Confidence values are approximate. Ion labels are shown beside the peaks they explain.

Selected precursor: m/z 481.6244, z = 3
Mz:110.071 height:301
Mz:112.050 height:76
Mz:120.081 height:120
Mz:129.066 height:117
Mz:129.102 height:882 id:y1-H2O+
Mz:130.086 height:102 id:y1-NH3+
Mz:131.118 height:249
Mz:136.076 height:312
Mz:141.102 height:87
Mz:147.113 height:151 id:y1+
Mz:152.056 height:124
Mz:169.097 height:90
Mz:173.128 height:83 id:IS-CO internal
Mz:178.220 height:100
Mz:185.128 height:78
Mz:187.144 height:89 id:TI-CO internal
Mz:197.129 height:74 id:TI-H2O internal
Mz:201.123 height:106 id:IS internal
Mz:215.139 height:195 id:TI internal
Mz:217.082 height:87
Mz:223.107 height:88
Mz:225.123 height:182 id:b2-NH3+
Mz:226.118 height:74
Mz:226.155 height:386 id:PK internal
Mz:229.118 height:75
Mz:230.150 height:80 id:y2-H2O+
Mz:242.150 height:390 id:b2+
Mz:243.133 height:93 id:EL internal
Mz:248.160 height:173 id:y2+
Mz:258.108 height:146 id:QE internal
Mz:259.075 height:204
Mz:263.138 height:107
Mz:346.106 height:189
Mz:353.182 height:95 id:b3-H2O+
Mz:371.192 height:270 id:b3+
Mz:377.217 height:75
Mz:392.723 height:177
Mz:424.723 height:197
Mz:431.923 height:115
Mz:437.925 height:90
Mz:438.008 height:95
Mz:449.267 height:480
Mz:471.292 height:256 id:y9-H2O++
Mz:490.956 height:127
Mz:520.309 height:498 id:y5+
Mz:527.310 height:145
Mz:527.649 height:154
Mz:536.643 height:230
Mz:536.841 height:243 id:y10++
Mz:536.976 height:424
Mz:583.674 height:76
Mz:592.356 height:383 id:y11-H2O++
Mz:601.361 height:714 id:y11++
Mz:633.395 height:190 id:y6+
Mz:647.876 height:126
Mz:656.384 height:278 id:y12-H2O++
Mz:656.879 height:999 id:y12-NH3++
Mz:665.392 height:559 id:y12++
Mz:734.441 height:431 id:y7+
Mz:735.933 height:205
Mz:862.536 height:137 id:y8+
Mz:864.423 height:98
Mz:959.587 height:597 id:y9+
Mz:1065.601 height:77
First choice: IQELPKTISGKTK (0.99)
PTMs: none | Chemical formula: C64H115N17O20 | Calculated monoisotopic mass: 1441.8504 Da | Matched intensity: 62% | Source protein: Acyl-coenzyme A synthetase ACSM3, mitochondrial (ACSM3, Q53FZ2) | Position in protein: 562-574 | Protein's organism: Homo sapiens | Neutral mass: 1441.851 Da

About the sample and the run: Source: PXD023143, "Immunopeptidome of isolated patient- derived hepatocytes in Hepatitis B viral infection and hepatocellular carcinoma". The sample analysed here came from Homo sapiens. Experimental condition: extract: HLA-I bound peptides (immunoprecipitation). The samples were not digested with a protease. Acquisition details: instrument Orbitrap Fusion Lumos, fragmentation HCD.